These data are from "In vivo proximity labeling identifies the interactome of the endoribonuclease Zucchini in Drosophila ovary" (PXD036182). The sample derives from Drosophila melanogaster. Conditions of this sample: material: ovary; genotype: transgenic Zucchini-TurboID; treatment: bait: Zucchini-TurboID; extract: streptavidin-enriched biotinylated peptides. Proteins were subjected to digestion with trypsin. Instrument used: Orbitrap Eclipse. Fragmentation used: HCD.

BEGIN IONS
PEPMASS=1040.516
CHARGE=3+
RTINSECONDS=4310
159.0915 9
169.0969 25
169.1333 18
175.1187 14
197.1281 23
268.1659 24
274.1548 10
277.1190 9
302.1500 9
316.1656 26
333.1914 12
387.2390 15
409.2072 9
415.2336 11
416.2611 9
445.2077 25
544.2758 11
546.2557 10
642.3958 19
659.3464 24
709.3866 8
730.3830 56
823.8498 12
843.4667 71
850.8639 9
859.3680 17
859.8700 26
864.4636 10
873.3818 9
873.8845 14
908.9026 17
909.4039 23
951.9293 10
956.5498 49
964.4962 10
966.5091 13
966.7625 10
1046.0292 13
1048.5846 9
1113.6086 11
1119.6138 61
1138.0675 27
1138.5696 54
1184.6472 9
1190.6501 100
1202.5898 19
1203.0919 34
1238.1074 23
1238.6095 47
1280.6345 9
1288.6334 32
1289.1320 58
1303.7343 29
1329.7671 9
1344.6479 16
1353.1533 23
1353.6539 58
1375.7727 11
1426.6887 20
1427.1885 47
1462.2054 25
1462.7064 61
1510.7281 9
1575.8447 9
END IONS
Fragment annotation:
- 1190.6501: y10
- 843.4667: y7
- 1119.6138: y9
- 1462.7064: y26^2 M+1
- 1353.6539: y24^2 M+1
- 1289.1320: y23^2 M+1
- 730.3830: y6
- 1138.5696: y20^2 M+1
- 956.5498: y8
- 1238.6095: y22^2 M+1
- 1427.1885: y25^2 M+1
- 1203.0919: y21^2 M+1
- 1288.6334: y23^2
- 1303.7343: y11
- 1138.0675: y20^2
- 316.1656: PAF internal
- 445.2077: PAFE internal
- 169.0969: PA internal
- 1462.2054: y26^2
- 268.1659: b3
- 659.3464: y5
- 197.1281: b2
- 1238.1074: y22^2
- 1353.1533: y24^2
- 1426.6887: y25^2
- 1202.5898: y21^2
- 169.1333: a2
- 1344.6479: y24-17^2
- 387.2390: a4
- 175.1187: y1
- 544.2758: b5
- 415.2336: b4
- 546.2557: PAFET internal
- 416.2611: y3
- 277.1190: FE internal
- 1575.8447: y14
- 1510.7281: y27^2
Best match: VPAFETAEGQYLSESNAIAYLLANEQLR with a sodium ion in place of a proton (+21.982 Da); the site is not settled (0.90)
Neutral mass: 3118.526 Da